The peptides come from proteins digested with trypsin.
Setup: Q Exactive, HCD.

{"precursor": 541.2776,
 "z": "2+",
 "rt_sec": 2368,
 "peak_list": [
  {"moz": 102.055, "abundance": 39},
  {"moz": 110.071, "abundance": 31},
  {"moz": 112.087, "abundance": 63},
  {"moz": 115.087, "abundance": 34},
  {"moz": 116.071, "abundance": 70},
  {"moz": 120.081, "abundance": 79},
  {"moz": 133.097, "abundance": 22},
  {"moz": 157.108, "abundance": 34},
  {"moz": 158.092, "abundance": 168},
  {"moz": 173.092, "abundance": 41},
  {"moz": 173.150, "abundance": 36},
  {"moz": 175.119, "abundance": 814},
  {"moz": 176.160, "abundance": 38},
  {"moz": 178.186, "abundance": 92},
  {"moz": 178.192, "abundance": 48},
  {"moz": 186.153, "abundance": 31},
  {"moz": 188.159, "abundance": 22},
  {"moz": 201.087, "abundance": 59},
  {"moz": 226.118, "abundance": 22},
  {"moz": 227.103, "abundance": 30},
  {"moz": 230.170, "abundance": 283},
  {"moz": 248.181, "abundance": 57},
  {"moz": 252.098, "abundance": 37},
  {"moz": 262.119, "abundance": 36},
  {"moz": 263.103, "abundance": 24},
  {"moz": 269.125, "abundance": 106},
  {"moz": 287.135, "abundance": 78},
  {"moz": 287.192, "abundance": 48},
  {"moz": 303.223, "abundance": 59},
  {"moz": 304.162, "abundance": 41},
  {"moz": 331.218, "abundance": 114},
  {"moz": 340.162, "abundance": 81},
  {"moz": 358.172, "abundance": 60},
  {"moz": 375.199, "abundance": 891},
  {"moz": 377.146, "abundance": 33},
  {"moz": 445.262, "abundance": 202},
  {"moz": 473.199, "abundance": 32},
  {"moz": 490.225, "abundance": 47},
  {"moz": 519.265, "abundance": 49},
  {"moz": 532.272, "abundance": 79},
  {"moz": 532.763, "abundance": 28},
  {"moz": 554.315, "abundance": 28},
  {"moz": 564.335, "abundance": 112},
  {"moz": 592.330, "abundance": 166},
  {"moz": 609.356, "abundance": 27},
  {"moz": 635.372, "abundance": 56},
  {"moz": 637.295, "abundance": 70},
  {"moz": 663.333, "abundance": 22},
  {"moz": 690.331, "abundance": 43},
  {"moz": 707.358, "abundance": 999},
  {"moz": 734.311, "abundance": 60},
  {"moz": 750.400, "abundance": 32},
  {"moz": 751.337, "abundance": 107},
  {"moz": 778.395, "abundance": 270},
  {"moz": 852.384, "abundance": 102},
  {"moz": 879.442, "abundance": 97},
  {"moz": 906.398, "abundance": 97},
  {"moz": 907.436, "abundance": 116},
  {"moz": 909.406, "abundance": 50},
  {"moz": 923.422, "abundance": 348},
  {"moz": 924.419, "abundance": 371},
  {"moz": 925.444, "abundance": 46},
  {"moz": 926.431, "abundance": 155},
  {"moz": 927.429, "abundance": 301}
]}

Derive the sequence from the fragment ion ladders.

The precursor ion (m/z 541.2776, charge 2+) has a neutral mass of 1080.541 Da.

From a start of water plus a proton (19.018), the y ions read from the C-terminal end:
y1 175.119: +156.101 = R
y2 304.162: +129.043 = E
y3 375.199: +71.037 = A
y4 490.225: +115.026 = D
y5 637.295: +147.070 = F
y6 751.337: +114.042 = N
From: last y ion; to: whole peptide (MH+); difference: 330.21 = T with the terminal +229.16

With a proton (1.007) as the starting point, the b ladder from the N-terminus reads:
b1 331.218: +330.211 = T with the terminal +229.16
b2 445.262: +114.044 = N
b3 592.330: +147.068 = F
b4 707.358: +115.028 = D
b5 778.395: +71.037 = A
b6 907.436: +129.041 = E
Interval from the last b ion to the full peptide (MH+ less H2O): 156.10 = R

The matching peptide is (tmt)-TNFDAER; 1080.540 Da is its calculated mass.

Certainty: 99%
Fragment assignments: 102.055 = imm(E); 112.087 = imm(R-NH3); 120.081 = imm(F); 157.108 = y1-H2O; 158.092 = y1-NH3; 173.092 = AE-CO internal; 175.119 = y1; 201.087 = AE internal; 230.170 = whole tag; 262.119 = NF internal; 263.103 = FD internal; 287.135 = y2-NH3; 303.223 = a1; 304.162 = y2; 331.218 = b1; 358.172 = y3-NH3; 375.199 = y3; 377.146 = NFD internal; 445.262 = b2; 473.199 = y4-NH3; 490.225 = y4; 532.272 = prec-H2O++; 532.763 = prec-NH3++; 564.335 = a3; 592.330 = b3; 637.295 = y5; 690.331 = b4-NH3; 707.358 = b4; 734.311 = y6-NH3; 750.400 = a5; 751.337 = y6; 778.395 = b5; 879.442 = a6; 907.436 = b6